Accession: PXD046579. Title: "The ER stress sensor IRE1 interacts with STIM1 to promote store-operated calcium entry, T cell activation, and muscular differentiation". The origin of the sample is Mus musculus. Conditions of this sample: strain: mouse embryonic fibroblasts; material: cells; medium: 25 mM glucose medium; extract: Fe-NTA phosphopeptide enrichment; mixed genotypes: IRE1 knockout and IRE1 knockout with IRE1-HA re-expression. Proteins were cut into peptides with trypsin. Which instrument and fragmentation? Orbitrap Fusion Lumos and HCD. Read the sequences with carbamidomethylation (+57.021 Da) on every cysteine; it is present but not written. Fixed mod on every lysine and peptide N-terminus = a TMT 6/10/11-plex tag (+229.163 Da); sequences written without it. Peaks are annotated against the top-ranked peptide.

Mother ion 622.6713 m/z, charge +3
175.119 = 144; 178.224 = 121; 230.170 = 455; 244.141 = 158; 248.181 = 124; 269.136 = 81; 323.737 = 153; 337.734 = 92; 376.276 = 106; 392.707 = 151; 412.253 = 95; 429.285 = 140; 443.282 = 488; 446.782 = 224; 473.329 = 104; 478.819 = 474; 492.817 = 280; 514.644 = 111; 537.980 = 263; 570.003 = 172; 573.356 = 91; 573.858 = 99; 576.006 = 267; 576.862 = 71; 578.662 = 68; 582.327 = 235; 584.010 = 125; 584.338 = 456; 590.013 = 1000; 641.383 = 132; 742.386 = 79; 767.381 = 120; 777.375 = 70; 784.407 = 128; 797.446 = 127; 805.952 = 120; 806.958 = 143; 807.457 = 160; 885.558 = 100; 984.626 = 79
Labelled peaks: [(175.119, "y1"), (337.734, "b2 2+"), (885.558, "b4"), (443.282, "b4 2+"), (984.626, "b5"), (492.817, "b5 2+"), (576.862, "b7 2+"), (641.383, "b8 2+"), (244.141, "y2-H3PO4"), (784.407, "y7-H3PO4"), (392.707, "y7-H3PO4 2+"), (590.013, "p-H3PO4 3+"), (230.170, "tag ion")]
Candidate sequences:
1. SKPNVPAESRS[Phospho]R [moderate]
2. SKPNVPAES[Phospho]RSR [very weak]
Positional isomers that this scan does not fully resolve.
Source protein: Serine/arginine-rich splicing factor 4 (Srsf4, Q8VE97)